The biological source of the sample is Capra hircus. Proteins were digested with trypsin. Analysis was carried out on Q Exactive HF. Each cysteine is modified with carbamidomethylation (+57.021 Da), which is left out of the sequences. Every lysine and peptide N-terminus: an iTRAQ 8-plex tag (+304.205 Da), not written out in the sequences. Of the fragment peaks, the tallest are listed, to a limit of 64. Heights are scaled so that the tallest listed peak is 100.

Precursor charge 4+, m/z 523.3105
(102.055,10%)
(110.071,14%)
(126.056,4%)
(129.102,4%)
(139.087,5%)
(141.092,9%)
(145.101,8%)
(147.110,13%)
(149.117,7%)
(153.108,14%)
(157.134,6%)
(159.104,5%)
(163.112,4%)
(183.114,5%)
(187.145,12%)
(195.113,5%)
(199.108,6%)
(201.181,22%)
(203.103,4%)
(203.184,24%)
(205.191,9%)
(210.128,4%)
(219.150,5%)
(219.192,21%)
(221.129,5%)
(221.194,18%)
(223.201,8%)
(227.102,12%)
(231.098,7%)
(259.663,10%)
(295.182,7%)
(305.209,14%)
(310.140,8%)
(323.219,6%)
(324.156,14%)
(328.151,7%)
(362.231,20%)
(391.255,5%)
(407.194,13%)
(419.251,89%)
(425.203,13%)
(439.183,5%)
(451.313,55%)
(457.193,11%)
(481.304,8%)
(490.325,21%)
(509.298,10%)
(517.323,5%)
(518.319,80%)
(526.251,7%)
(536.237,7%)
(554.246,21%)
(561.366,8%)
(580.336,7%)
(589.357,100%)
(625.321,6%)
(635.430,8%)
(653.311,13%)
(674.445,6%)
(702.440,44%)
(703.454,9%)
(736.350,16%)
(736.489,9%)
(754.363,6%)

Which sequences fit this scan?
{"NVALPPETEVTLAK": "very strong, 99%"}

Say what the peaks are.
451.313	y(1)
635.430	y(3)
736.489	y(4)
419.251	b(1)
518.319	b(2)
589.357	b(3)
702.440	b(4)
391.255	a(1)
490.325	a(2)
561.366	a(3)
674.445	a(4)
199.108	int PE-CO
203.103	int ET-CO
227.102	int PE
231.098	int ET
653.311	int PPETEV
102.055	E immonium
305.209	intact tag

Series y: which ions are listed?
y1, y3 and y4.

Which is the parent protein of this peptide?
Microtubule-associated protein (A0A8C2SFX4), residues 451 to 464; the same sequence is also encoded elsewhere (other genes: 9).

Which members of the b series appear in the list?
b1, b2, b3 and b4.